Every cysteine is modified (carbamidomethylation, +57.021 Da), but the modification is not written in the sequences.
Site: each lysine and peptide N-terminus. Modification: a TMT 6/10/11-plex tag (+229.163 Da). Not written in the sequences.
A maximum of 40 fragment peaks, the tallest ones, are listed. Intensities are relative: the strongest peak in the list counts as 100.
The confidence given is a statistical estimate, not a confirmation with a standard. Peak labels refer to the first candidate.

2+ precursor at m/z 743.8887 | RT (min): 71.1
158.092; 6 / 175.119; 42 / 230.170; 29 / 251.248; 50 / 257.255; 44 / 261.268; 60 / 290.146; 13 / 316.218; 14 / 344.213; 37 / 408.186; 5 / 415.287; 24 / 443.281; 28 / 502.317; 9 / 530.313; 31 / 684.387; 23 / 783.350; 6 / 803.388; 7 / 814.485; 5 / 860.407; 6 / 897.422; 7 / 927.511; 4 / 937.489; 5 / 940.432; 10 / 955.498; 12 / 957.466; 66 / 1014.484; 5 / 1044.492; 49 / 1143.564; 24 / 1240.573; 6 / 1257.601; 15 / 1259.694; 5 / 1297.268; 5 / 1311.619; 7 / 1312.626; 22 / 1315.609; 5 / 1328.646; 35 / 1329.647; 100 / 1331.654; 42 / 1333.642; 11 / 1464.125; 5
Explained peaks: y1 +R = 175.119, y2 +D = 290.146, y7 = 803.388, y8 +G = 860.407, y9 +P = 957.466, y10 +S = 1044.492, y11 +V = 1143.564, b1 +N = 344.213, b2 +V = 443.281, b3 +S = 530.313, b5 +PG = 684.387, b8 +PSS = 955.498, y1-17 = 158.092, y9-17 = 940.432, b8-18 = 937.489, a1 = 316.218, a2 = 415.287, a3 = 502.317, a8 = 927.511, cleaved tag = 230.170
Match: NVSPGPSSIEDR, probability 99%
Modified residues: only the fixed ones
Theoretical neutral mass: 1485.7626 Da
Error: +0.1 ppm
Source protein: Coatomer subunit alpha (MGAL_10B085042, A0A8B6EAM9)
Protein positions: 171-182
Protein's organism: Mytilus galloprovincialis
Observed mass: 1485.763 Da

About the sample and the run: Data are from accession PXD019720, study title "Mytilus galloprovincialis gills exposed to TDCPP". Species of origin: Mytilus galloprovincialis. Digestion protease: trypsin. Acquisition instrument: LTQ Orbitrap Elite.